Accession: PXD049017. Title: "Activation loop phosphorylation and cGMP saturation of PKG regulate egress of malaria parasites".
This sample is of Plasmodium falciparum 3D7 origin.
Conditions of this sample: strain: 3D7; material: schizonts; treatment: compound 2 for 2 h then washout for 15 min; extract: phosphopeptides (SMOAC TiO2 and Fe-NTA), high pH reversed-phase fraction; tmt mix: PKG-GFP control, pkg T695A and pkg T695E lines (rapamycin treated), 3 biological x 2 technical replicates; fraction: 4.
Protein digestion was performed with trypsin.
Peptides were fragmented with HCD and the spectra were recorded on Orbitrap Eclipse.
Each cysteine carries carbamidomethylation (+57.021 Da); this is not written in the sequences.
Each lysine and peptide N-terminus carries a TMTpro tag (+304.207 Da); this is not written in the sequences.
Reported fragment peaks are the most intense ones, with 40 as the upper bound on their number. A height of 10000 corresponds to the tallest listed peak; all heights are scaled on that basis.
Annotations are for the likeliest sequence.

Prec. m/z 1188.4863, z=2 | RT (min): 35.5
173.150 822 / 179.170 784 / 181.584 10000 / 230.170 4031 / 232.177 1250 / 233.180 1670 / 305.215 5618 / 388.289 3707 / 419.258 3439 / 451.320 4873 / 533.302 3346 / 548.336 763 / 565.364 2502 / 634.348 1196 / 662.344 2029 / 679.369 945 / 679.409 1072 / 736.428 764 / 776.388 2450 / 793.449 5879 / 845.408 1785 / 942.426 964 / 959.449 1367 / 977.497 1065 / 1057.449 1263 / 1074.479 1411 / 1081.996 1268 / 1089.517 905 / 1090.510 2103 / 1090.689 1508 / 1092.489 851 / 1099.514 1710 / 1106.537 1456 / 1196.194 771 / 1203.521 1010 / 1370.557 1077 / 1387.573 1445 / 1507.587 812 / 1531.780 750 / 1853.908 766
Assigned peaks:
305.215  intact tag
419.258  b1
451.320  y1
533.302  b2
548.336  y2-NH3
565.364  y2
634.348  a3
662.344  b3
679.409  y3
736.428  y4
776.388  b4
793.449  y5
845.408  b5-H3PO4
959.449  b6-H3PO4
977.497  y7-H3PO4
1074.479  b7-H3PO4
1106.537  y8-H3PO4
1203.521  b8-H3PO4
Best candidate: NNENS(ph)NDES(ph)DGGNNK
Confidence: 99%
Formula: C74[13C]14H142N24[15N]4O44P2
Cleavages seen: 9 of 14
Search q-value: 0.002
Species: Plasmodium falciparum
Precursor neutral mass: 2374.958 Da